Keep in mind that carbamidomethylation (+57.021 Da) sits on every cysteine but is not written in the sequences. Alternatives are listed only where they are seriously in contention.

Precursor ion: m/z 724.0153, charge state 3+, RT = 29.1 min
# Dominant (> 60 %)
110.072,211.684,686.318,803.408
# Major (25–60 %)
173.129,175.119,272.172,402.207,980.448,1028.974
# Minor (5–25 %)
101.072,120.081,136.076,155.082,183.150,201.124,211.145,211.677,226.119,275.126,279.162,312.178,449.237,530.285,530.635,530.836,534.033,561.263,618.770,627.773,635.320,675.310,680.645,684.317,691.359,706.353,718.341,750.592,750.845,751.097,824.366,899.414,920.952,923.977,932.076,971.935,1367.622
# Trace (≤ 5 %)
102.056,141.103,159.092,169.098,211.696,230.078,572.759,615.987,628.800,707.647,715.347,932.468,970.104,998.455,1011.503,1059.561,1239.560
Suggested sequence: IPYQDRESYSQPAWHHR
P(correct): 99%
Molecular formula: C97H136N30O28
Theoretical neutral mass: 2169.0140 Da
Error: +4.6 ppm
Matched intensity: 60%
Protein match: Zinc finger protein 106 (ZNF106, Q9H2Y7)
Position in protein: 109-125
Precursor neutral mass: 2169.024 Da
Order taken from the database: Y3-S10
Fragment matches:
101.07 → Q immonium
102.06 → E immonium
110.07 → H immonium
136.08 → Y immonium
141.10 → internal-PA-CO
159.09 → W immonium
169.10 → internal-PA
175.12 → y1
183.15 → a2
211.15 → b2
226.12 → internal-QP
275.13 → internal-HH
312.18 → y2
402.21 → y6²⁺
449.24 → y3
635.32 → y4
675.31 → b11-H2O²⁺
684.32 → b11²⁺
686.32 → y16³⁺
706.35 → y5
718.34 → parent-NH3³⁺
803.41 → y6
971.94 → y15-NH3²⁺
980.45 → y15²⁺
998.46 → b16²⁺
1028.97 → y16²⁺
1239.56 → b10
1367.62 → b11

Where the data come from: The sample derives from Homo sapiens. Experimental condition: strain: U2OS; material: cells; extract: SUMO-modified peptides enriched; method: Q Exactive HF, fractionated; fraction: fraction 4. Proteins were cut into peptides with trypsin. Fragmented using HCD.